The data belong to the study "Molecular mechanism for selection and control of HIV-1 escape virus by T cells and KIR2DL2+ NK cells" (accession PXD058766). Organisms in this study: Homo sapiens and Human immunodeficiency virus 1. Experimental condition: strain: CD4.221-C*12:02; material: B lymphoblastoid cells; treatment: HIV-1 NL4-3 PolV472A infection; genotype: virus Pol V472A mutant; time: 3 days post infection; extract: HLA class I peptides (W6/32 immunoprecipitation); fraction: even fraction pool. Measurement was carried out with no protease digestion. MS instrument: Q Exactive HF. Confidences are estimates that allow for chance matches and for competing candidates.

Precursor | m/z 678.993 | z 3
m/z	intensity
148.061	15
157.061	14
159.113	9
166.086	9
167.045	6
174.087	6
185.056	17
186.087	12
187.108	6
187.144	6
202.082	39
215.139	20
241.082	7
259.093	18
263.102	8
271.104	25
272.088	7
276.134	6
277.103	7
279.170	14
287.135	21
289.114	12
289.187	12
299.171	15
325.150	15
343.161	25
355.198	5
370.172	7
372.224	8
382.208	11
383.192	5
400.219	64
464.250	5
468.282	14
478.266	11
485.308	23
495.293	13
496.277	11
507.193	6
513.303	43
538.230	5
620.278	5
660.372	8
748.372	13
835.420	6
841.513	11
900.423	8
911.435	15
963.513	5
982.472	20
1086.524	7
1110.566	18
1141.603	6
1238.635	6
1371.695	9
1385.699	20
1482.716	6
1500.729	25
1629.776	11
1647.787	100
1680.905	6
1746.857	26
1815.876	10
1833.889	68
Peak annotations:
148.061 → y1 +E
277.103 → y2 +E
507.193 → y4 +TE
620.278 → y5 +L
748.372 → y6 +K
911.435 → y7 +Y
982.472 → y8 +A
1110.566 → y9 +K
1238.635 → y10 +Q
1385.699 → y11 +F
1500.729 → y12 +D
1647.787 → y13 +F
1746.857 → y14 +V
1833.889 → y15 +S
202.082 → b2 +SN
289.114 → b3 +S
259.093 → y2-H2O
1482.716 → y12-H2O
1629.776 → y13-H2O
1815.876 → y15-H2O
185.056 → b2-NH3
271.104 → b3-H2O
272.088 → b3-NH3
370.172 → b4-H2O
174.087 → a2
159.113 → int(SV-CO)
187.108 → int(SV)
187.144 → int(LT-CO)
215.139 → int(LT)
263.102 → int(FD)
276.134 → int(FQ)
538.230 → int(FDFQ)
Proposed peptide: SNSVFDFQKAYKLTEEE
P(correct): 99%
Next best: -
Modified residues: none | Share of listed intensity explained: 57% | Backbone bonds with an ion: 14 of 16 | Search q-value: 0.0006 | Source protein: Deoxyribonuclease gamma (DNASE1L3, Q13609) | Species: Homo sapiens